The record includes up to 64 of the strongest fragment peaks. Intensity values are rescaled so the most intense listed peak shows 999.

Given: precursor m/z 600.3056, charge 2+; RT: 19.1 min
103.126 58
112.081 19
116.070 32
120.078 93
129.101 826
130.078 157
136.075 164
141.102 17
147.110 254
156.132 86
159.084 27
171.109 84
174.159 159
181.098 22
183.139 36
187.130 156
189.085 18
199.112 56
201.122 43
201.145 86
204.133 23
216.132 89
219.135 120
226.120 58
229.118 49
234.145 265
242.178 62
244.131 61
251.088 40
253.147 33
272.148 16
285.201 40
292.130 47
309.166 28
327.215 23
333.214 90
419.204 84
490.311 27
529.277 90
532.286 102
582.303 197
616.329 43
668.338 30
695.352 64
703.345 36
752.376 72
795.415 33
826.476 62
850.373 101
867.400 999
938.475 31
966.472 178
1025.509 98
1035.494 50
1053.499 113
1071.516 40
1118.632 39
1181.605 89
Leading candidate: RFDIYGDVSK, 99%
PTMs: none | Formula: C54H82N14O17 | Calculated mass: 1198.5982 Da | Explained intensity: 58%
Peak labels:
m/z 129.101: y1-18
m/z 136.075: immonium Y
m/z 201.122: int(DI-28)
m/z 216.132: y2-18
m/z 229.118: int(DI)
m/z 234.145: y2
m/z 244.131: y5-18(2+)
m/z 333.214: y3
m/z 419.204: b3
m/z 532.286: b4
m/z 695.352: b5
m/z 752.376: b6
m/z 850.373: b7-17
m/z 867.400: b7
m/z 938.475: a8
m/z 966.472: b8
m/z 1025.509: a9
m/z 1035.494: b9-18
m/z 1053.499: b9

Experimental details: Proteins were cut into peptides with trypsin.